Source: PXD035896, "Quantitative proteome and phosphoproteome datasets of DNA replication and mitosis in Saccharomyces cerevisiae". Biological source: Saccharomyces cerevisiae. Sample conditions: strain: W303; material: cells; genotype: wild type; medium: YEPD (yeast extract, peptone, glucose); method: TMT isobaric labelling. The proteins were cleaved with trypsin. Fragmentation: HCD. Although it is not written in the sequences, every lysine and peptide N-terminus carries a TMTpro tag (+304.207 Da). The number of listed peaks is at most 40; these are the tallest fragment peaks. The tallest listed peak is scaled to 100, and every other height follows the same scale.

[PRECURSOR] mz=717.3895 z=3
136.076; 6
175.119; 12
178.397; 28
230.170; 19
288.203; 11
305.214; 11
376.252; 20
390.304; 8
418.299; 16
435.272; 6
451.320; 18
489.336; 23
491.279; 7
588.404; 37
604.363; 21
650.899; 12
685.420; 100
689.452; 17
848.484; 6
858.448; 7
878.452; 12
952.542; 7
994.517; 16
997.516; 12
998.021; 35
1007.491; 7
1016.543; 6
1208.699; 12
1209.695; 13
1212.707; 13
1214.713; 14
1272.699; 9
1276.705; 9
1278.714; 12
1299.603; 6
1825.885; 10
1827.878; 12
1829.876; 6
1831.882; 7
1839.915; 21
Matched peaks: 175.119 -> y1, 288.203 -> y2, 435.272 -> y3, 878.452 -> y7, 1007.491 -> y8, 1299.603 -> y10, 1272.699 -> b5, 858.448 -> b9^2+, 136.076 -> Y immonium, 305.214 -> cleaved tag
Proposed peptides:
1. NKYEEGWAEFIR - 90%
Modified residues: only the fixed ones | Elemental formula: C87[13C]14H150N20[15N]4O27 | Mass error: +0.6 ppm | Intensity explained: 14% | Backbone bonds with an ion: 6 of 11 | Organism: Saccharomyces cerevisiae | Residues whose order the peaks leave open: N1-K2, Y3-E4, G6-E9